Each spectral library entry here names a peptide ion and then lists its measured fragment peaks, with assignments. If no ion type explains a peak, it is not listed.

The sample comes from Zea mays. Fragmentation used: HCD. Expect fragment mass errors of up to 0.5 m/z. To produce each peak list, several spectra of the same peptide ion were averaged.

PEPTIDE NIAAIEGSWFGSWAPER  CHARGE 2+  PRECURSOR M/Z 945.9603
157.2 <15> "y1-H2O"
159.1 <16> "Imm-W"
175.1 <37> "y1"
200.2 <93> "a2"
211.2 <20> "b2-NH3"
228.2 <100> "b2"
282.2 <13> "b3-NH3"
286.2 <11> "y2-H2O"
299.2 <94> "b3"
353.2 <14> "b4-NH3"
370.3 <83> "b4"
371.2 <16> "b4 13C"
384.2 <19> "y3-NH3"
401.3 <71> "y3"
402.4 <15> "y3 13C"
455.3 <16> "a5 or y4-NH3"
472.3 <42> "y4"
473.2 <14> "y4 13C"
483.4 <15> "b5"
658.4 <14> "y5"
745.5 <18> "y6"
802.5 <58> "y7"
803.5 <24> "y7 13C"
949.5 <62> "y8"
950.6 <37> "y8 13C"
1135.6 <37> "y9"
1136.6 <32> "y9 13C"
1222.6 <25> "y10"
1223.7 <21> "y10 13C"
1279.7 <100> "y11"
1280.7 <75> "y11 13C"
1390.7 <15> "y12-H2O"
1408.7 <94> "y12"
1409.7 <72> "y12 13C"
1521.8 <44> "y13"
1522.8 <36> "y13 13C"
1592.8 <31> "y14"
1593.8 <23> "y14 13C"
1663.9 <21> "y15"
1664.9 <23> "y15 13C"
Confidence: almost certain, 99%

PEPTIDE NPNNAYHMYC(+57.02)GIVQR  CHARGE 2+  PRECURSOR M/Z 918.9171
175.1 <42> "y1"
195.1 <21> "b2-NH3"
212.1 <38> "b2"
286.3 <19> "y2-NH3"
309.1 <19> "b3-NH3"
326.2 <24> "b3"
402.3 <23> "y3"
440.2 <15> "b4"
494.3 <35> "b5-NH3"
511.3 <28> "b5"
572.4 <24> "y5"
582.6 <40> "y9(2+)"
714.4 <16> "y6-H2O"
732.5 <38> "y6"
756.4 <16> "y12(2+)"
813.8 <38> "y13(2+)"
861.8 <41> "y14(2+)"
895.5 <66> "y7"
896.5 <45> "y7 13C"
1026.6 <92> "y8"
1027.5 <59> "y8 13C"
1163.6 <100> "y9"
1164.6 <70> "y9 13C"
1326.7 <45> "y10"
1327.8 <39> "y10 13C"
1397.7 <28> "y11"
1398.7 <21> "y11 13C"
1511.7 <33> "y12"
1512.8 <24> "y12 13C"
Confidence: almost certain, 99%

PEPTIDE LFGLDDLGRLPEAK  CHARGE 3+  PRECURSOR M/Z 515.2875
147.1 <17> "y1"
218.2 <33> "y2"
444.3 <16> "y4"
557.4 <19> "y5"
614.1 <13> "y11(2+)"
642.6 <100> "y12(2+)"
753.6 <4> "y7-NH3"
770.6 <22> "y7"
771.6 <5> "y7 13C"
883.7 <14> "y8"
959.7 <3> "a9"
980.6 <2> "y9-H2O"
987.6 <6> "b9"
998.7 <10> "y9"
999.7 <4> "y9 13C"
1095.7 <3> "y10-H2O"
1113.7 <17> "y10"
Confidence: almost certain, 99%

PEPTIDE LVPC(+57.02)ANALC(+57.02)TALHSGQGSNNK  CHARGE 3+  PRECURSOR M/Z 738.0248
185.2 <30> "a2"
213.2 <8> "b2"
261.2 <5> "y2"
442.3 <6> "a4"
464.9 <10> "y9(2+)"
514.3 <10> "y15-H2O(3+) or y15-NH3(3+)"
519.4 <8> "y5"
627.4 <7> "a6"
661.7 <17> "y19-H2O(3+) or y19-NH3(3+)"
667.6 <100> "y19(3+)"
687.5 <10> "y13(2+)"
704.5 <12> "y7"
744.1 <11> "y14(2+)"
779.7 <13> "y15(2+)"
791.5 <25> "y8"
792.5 <8> "y8 13C"
836.7 <16> "y16(2+)"
872.2 <37> "y17(2+)"
928.5 <27> "y9"
929.5 <9> "y9 13C"
952.2 <29> "y18(2+)"
1000.8 <47> "y19(2+)"
1041.6 <10> "y10"
1112.6 <8> "y11"
1213.7 <8> "y12"
1373.7 <11> "y13"
1374.7 <5> "y13 13C"
Confidence: almost certain, 99%

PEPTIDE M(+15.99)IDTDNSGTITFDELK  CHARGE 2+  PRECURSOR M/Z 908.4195
359.2 <15> "b3-NH3"
504.4 <39> "y4"
651.4 <50> "y5"
652.4 <25> "y5 13C"
752.5 <100> "y6"
966.7 <34> "y8"
1023.6 <58> "y9"
1024.7 <30> "y9 13C"
1110.7 <64> "y10"
1111.7 <29> "y10 13C"
1207.7 <26> "y11-NH3"
1339.7 <30> "y12"
1340.7 <22> "y12 13C"
1440.8 <37> "y13"
1441.8 <28> "y13 13C"
1555.8 <37> "y14"
1556.8 <40> "b14"
Confidence: almost certain, 99%

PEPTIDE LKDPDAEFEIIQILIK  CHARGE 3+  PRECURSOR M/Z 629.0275
147.2 <25> "y1"
242.2 <48> "b2"
260.3 <27> "y2"
355.3 <57> "y3-H2O"
356.2 <9> "y3-H2O 13C"
357.3 <15> "b3"
373.3 <24> "y3"
385.3 <7> "b7(2+)"
468.4 <42> "y4-H2O"
486.4 <30> "y4"
569.4 <11> "b5"
596.5 <12> "y5-H2O"
597.5 <28> "y5-NH3"
614.5 <50> "y5"
615.5 <13> "y5 13C"
640.4 <13> "b6"
710.6 <8> "y6-NH3"
727.7 <100> "y6"
728.6 <24> "y6 13C"
751.5 <12> "b7-H2O"
769.5 <53> "b7"
770.5 <11> "b7 13C"
840.7 <66> "y7"
841.7 <17> "y7 13C"
898.6 <7> "b8-H2O"
916.5 <22> "b8"
917.5 <14> "b8 13C"
951.7 <8> "y8-H2O"
969.7 <27> "y8"
970.6 <11> "y8 13C"
1027.6 <8> "b9-H2O"
1045.5 <44> "b9"
1046.5 <16> "b9 13C"
1116.8 <9> "y9"
1158.6 <18> "b10"
Confidence: almost certain, 99%